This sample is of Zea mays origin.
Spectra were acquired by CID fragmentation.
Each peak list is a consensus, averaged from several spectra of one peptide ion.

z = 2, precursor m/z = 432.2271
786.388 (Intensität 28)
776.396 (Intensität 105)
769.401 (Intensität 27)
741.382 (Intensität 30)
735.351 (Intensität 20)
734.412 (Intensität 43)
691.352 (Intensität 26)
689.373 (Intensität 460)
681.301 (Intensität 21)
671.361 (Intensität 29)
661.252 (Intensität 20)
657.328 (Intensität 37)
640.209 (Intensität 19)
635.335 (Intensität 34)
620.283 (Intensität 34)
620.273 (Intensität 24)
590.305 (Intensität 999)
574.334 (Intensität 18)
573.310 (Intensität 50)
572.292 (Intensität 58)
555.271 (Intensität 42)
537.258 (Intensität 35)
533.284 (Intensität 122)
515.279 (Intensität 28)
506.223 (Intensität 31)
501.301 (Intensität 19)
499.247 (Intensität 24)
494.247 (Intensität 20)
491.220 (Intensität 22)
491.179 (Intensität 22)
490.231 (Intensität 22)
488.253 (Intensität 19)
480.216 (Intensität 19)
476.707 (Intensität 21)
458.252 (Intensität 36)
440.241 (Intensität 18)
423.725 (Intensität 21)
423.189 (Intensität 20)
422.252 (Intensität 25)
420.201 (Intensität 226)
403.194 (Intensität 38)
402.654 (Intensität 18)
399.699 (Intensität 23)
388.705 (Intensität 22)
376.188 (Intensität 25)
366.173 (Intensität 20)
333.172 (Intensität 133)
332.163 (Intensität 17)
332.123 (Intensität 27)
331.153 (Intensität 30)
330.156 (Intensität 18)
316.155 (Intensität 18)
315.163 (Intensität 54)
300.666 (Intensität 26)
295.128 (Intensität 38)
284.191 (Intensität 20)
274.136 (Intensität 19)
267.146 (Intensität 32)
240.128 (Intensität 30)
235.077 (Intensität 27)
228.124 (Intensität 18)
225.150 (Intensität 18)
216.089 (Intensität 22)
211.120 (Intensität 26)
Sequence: SSVGLSEGK
Conf.: confident
Modified residues: none
Molecular formula: C35H62N10O15
Order not shown by the fragments: E7-K9
Peak annotations:
786.388 (Intensität 28) <unknown>
776.396 (Intensität 105) <y8>
769.401 (Intensität 27) <unknown>
741.382 (Intensität 30) <unknown>
735.351 (Intensität 20) <unknown>
734.412 (Intensität 43) <unknown>
691.352 (Intensität 26) <unknown>
689.373 (Intensität 460) <y7>
681.301 (Intensität 21) <unknown>
671.361 (Intensität 29) <y7-H2O>
661.252 (Intensität 20) <unknown>
657.328 (Intensität 37) <unknown>
640.209 (Intensität 19) <unknown>
635.335 (Intensität 34) <unknown>
620.283 (Intensität 34) <unknown>
620.273 (Intensität 24) <unknown>
590.305 (Intensität 999) <y6>
574.334 (Intensität 18) <unknown>
573.310 (Intensität 50) <unknown>
572.292 (Intensität 58) <y6-H2O>
555.271 (Intensität 42) <unknown>
537.258 (Intensität 35) <unknown>
533.284 (Intensität 122) <y5>
515.279 (Intensität 28) <y5-H2O>
506.223 (Intensität 31) <unknown>
501.301 (Intensität 19) <unknown>
499.247 (Intensität 24) <unknown>
494.247 (Intensität 20) <unknown>
491.220 (Intensität 22) <unknown>
491.179 (Intensität 22) <unknown>
490.231 (Intensität 22) <unknown>
488.253 (Intensität 19) <unknown>
480.216 (Intensität 19) <unknown>
476.707 (Intensität 21) <unknown>
458.252 (Intensität 36) <unknown>
440.241 (Intensität 18) <unknown>
423.725 (Intensität 21) <unknown>
423.189 (Intensität 20) <unknown>
422.252 (Intensität 25) <unknown>
420.201 (Intensität 226) <y4>
403.194 (Intensität 38) <unknown>
402.654 (Intensität 18) <unknown>
399.699 (Intensität 23) <unknown>
388.705 (Intensität 22) <y8^2>
376.188 (Intensität 25) <unknown>
366.173 (Intensität 20) <unknown>
333.172 (Intensität 133) <y3>
332.163 (Intensität 17) <unknown>
332.123 (Intensität 27) <unknown>
331.153 (Intensität 30) <b4>
330.156 (Intensität 18) <int LSE>
316.155 (Intensität 18) <unknown>
315.163 (Intensität 54) <y3-H2O>
300.666 (Intensität 26) <unknown>
295.128 (Intensität 38) <unknown>
284.191 (Intensität 20) <unknown>
274.136 (Intensität 19) <b3>
267.146 (Intensität 32) <y5^2>
240.128 (Intensität 30) <unknown>
235.077 (Intensität 27) <unknown>
228.124 (Intensität 18) <unknown>
225.150 (Intensität 18) <unknown>
216.089 (Intensität 22) <unknown>
211.120 (Intensität 26) <unknown>